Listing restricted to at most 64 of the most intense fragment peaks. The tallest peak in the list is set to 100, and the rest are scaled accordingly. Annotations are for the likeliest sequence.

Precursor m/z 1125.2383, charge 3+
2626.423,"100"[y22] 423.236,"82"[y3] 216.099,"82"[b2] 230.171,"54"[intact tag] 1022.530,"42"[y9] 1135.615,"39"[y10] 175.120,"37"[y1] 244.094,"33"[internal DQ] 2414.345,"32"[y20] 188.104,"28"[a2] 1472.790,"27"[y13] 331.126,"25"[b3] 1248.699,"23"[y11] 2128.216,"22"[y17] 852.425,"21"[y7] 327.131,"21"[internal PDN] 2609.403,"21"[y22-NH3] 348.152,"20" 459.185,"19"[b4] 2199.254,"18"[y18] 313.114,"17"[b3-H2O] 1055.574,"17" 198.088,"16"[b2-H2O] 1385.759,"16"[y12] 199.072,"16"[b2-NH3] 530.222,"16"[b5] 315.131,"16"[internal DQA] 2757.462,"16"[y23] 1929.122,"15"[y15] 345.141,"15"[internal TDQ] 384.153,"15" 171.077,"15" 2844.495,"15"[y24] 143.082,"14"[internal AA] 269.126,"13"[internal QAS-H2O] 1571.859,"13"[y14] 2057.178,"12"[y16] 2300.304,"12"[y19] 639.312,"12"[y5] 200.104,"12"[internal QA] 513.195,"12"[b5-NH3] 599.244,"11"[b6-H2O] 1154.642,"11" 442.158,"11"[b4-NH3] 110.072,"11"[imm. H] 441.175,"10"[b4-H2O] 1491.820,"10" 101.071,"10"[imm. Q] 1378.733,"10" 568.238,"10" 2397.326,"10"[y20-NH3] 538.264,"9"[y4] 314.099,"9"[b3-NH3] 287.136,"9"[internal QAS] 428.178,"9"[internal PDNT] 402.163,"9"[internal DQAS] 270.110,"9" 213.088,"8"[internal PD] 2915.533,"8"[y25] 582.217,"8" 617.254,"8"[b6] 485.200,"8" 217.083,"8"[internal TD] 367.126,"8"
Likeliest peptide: NTDQASMPDNTAAQK[+229.1629]VSHLLGINVTDFTR
Est. probability: 0.99
Modifications: a TMT 6/10/11-plex tag on K15
Theoretical neutral mass: 3372.6935 Da
Error: -0.1 ppm
Protein match: Myosin-9 (MYH9, P35579)
Position in protein: 359-387
Organism: Homo sapiens
Stretches of unproven order: N1-T2, P8-D9, G21-I22, N23-V24, F27-T28

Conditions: This one is from Homo sapiens. Sample details: strain: iPSC line with NKX2-1 GFP and SFTPC tdTomato reporters; material: iPSC-derived alveolar epithelial type 2 cells; genotype: doxycycline-inducible KRAS G12D in AAVS1; extract: whole proteome; tmt mix: doxycycline vs vehicle. The digestion used trypsin. Spectrometer: Q Exactive HF-X. These are deconvoluted peaks, so an ion of higher charge, the precursor included, can appear at its 1+ m/z.